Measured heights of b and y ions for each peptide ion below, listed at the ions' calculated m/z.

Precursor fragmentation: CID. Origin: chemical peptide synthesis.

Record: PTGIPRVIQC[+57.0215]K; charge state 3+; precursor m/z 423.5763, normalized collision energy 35
147.113;3 (y1)
154.075;1 (y2++)
199.108;11 (b2)
218.105;1 (y3++)
256.129;2 (b3)
274.647;1 (y4++)
307.143;3 (y2)
311.687;2 (b6++)
324.181;1 (y5++)
361.221;1 (b7++)
369.213;5 (b4)
402.231;4 (y6++)
435.202;1 (y3)
450.758;30 (y7++)
466.266;1 (b5)
481.793;3 (b9++)
507.300;8 (y8++)
535.811;100 (y9++)
548.286;3 (y4)
586.334;94 (y10++)
647.354;2 (y5)
721.436;1 (b7)
803.456;1 (y6)
834.520;1 (b8)
900.508;2 (y7)
962.578;1 (b9)

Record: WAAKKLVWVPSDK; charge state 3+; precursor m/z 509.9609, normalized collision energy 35
147.113;2 (y1)
223.616;4 (y4++)
229.132;3 (b4++)
258.124;17 (b2)
262.140;3 (y2)
273.150;1 (y5++)
293.179;1 (b5++)
329.161;4 (b3)
349.172;3 (y3)
349.721;2 (b6++)
366.190;4 (y6++)
399.255;9 (b7++)
415.724;6 (y7++)
446.225;100 (y4)
457.256;2 (b4)
472.266;2 (y8++)
536.313;5 (y9++)
541.829;15 (b9++)
545.293;29 (y5)
585.351;5 (b5)
590.355;2 (b10++)
600.361;10 (y10++)
635.880;41 (y11++)
671.398;58 (y12++)
691.385;44 (b12++)
698.435;5 (b6)
731.372;52 (y6)
797.503;13 (b7)
830.441;7 (y7)
943.525;5 (y8)
983.583;1 (b8)
1071.620;2 (y9)
1082.651;5 (b9)

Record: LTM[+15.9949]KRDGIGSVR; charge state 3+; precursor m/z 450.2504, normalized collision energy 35
175.119;7 (y1)
181.113;1 (y3++)
209.624;1 (y4++)
215.139;17 (b2)
266.166;2 (y5++)
274.187;3 (y2)
294.677;1 (y6++)
323.689;5 (b5++)
352.190;2 (y7++)
361.219;5 (y3)
362.174;2 (b3)
418.241;76 (y4)
466.255;17 (b8++)
490.269;1 (b4)
494.288;66 (y9++)
494.766;66 (b9++)
531.325;8 (y5)
538.282;2 (b10++)
567.806;100 (y10++)
587.816;5 (b11++)
588.346;58 (y6)
618.330;89 (y11++)
646.370;1 (b5)
703.373;11 (y7)
761.397;1 (b6)
818.419;2 (b7)
859.474;1 (y8)
931.503;1 (b8)
987.569;1 (y9)
988.524;1 (b9)

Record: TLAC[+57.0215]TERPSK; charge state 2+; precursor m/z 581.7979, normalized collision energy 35
215.139;16 (b2)
234.145;2 (y2)
286.176;8 (b3)
331.198;18 (y3)
359.198;2 (y6++)
416.703;1 (b7++)
439.213;17 (y7++)
446.207;3 (b4)
474.732;100 (y8++)
487.299;29 (y4)
508.745;2 (b9++)
531.274;18 (y9++)
547.254;3 (b5)
616.341;12 (y5)
676.297;4 (b6)
717.389;29 (y6)
832.398;30 (b7)
877.420;32 (y7)
929.451;1 (b8)
948.457;63 (y8)
1016.483;6 (b9)
1061.541;1 (y9)

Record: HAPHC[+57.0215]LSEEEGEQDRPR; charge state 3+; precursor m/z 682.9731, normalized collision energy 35
209.103;4 (b2)
214.640;1 (y3++)
222.111;1 (b4++)
272.154;1 (y4++)
272.172;1 (y2)
302.126;1 (b5++)
306.156;1 (b3)
336.183;1 (y5++)
358.668;1 (b6++)
400.704;1 (y6++)
402.185;1 (b7++)
428.273;2 (y3)
429.215;3 (y7++)
443.215;1 (b4)
493.736;1 (y8++)
531.227;1 (b9++)
543.300;1 (y4)
558.257;1 (y9++)
595.748;1 (b10++)
603.246;1 (b5)
622.779;1 (y10++)
624.259;1 (b11++)
666.295;1 (y11++)
671.358;1 (y5)
688.780;1 (b12++)
716.330;1 (b6)
722.837;1 (y12++)
752.810;1 (b13++)
800.401;1 (y6)
802.852;3 (y13++)
803.362;3 (b7)
810.323;2 (b14++)
857.422;1 (y7)
871.382;2 (y14++)
888.374;1 (b15++)
919.908;100 (y15++)
932.404;1 (b8)
955.427;5 (y16++)
986.465;1 (y8)
1061.447;1 (b9)
1115.508;1 (y9)
1190.490;1 (b10)
1244.550;1 (y10)
1247.511;1 (b11)
1376.554;1 (b12)
1444.666;1 (y12)
1504.612;1 (b13)
1619.639;1 (b14)

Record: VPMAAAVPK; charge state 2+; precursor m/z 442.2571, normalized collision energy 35
147.113;1 (y1)
197.128;4 (b2)
243.158;1 (y5++)
244.166;5 (y2)
328.169;1 (b3)
343.234;1 (y3)
344.197;4 (y7++)
392.723;100 (y8++)
399.206;1 (b4)
414.271;2 (y4)
470.243;1 (b5)
485.308;4 (y5)
541.280;2 (b6)
556.345;7 (y6)
640.349;4 (b7)
687.386;19 (y7)
737.401;1 (b8)
784.439;5 (y8)

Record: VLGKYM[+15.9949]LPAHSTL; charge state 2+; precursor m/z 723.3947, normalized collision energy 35
213.160;2 (b2)
233.150;1 (y2)
270.181;3 (b3)
313.169;1 (y6++)
320.182;2 (y3)
354.691;1 (b6++)
398.276;8 (b4)
411.233;1 (b7++)
443.229;2 (y8++)
457.241;18 (y4)
495.278;4 (b9++)
528.278;8 (y5)
561.340;17 (b5)
563.807;63 (b10++)
607.324;72 (b11++)
617.318;82 (y11++)
625.330;100 (y6)
657.847;69 (b12++)
673.860;36 (y12++)
708.375;24 (b6)
738.414;19 (y7)
821.459;85 (b7)
885.450;20 (y8)
918.512;6 (b8)
989.549;23 (b9)
1048.513;44 (y9)
1126.608;10 (b10)
1176.608;2 (y10)
1213.640;1 (b11)
1233.630;17 (y11)
1314.688;1 (b12)
1346.714;1 (y12)

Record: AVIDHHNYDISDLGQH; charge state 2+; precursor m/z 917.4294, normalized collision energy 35
284.135;1 (y2)
284.197;1 (b3)
341.157;13 (y3)
399.224;1 (b4)
442.709;1 (y8++)
454.241;47 (y4)
524.241;1 (y9++)
533.241;4 (b9++)
536.283;14 (b5)
569.268;11 (y5)
581.262;1 (y10++)
589.783;2 (b10++)
633.299;2 (b11++)
649.792;9 (y11++)
656.300;36 (y6)
673.342;20 (b6)
690.813;25 (b12++)
718.321;100 (y12++)
747.355;15 (b13++)
769.384;47 (y7)
775.835;38 (y13++)
775.865;38 (b14++)
787.385;19 (b7)
832.377;29 (y14++)
839.895;38 (b15++)
881.911;3 (y15++)
884.411;21 (y8)
950.448;18 (b8)
1047.474;31 (y9)
1065.475;55 (b9)
1161.517;51 (y10)
1178.559;49 (b10)
1265.591;8 (b11)
1298.576;38 (y11)
1380.618;68 (b12)
1435.635;6 (y12)
1493.702;27 (b13)
1550.662;16 (y13)
1550.723;16 (b14)
1663.746;1 (y14)
1678.782;40 (b15)

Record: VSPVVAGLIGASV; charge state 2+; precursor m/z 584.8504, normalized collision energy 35
187.108;2 (b2)
205.118;4 (y2)
276.155;2 (y3)
284.160;2 (b3)
333.177;22 (y4)
383.229;20 (b4)
446.261;43 (y5)
482.297;68 (b5)
553.334;100 (b6)
559.345;9 (y6)
610.356;6 (b7)
616.366;95 (y7)
687.404;75 (y8)
723.440;50 (b8)
786.472;28 (y9)
836.524;61 (b9)
885.540;1 (y10)
893.545;3 (b10)
964.583;9 (b11)
982.593;1 (y11)
1051.615;8 (b12)
1069.625;1 (y12)